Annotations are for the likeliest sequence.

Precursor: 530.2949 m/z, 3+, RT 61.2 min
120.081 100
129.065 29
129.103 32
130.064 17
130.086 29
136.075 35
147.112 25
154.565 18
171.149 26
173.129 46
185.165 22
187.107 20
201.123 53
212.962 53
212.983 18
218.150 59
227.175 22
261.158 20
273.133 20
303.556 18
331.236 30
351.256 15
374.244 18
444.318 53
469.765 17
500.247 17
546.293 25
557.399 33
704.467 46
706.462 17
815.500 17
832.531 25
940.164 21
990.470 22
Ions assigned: 147.112 is y1, 218.150 is y2, 331.236 is y3, 444.318 is y4, 557.399 is y5, 704.467 is y6, 832.531 is y7, 201.123 is b2, 500.247 is b5, 129.103 is y1-H2O, 130.086 is y1-NH3, 815.500 is y7-NH3, 173.129 is a2, 227.175 is internal-LL, 261.158 is internal-FL, 374.244 is internal-FLL, 120.081 is imm. F
Suggested sequence: VTGQNQEQFLLLAK
Probability: 0.99
Other candidates: nothing close
Molecular formula: C71H117N19O22
Error: +0.5 ppm
Observed mass: 1587.863 Da

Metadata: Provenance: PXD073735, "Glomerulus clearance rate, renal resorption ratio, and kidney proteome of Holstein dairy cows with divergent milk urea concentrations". In terms of species, the sample is from Bos taurus. Recorded for this sample: strain: German Holstein; material: kidney cortex and medulla; medium: total mixed ration, 15% crude protein. Digestion protease: trypsin. Instrument = Q Exactive HF.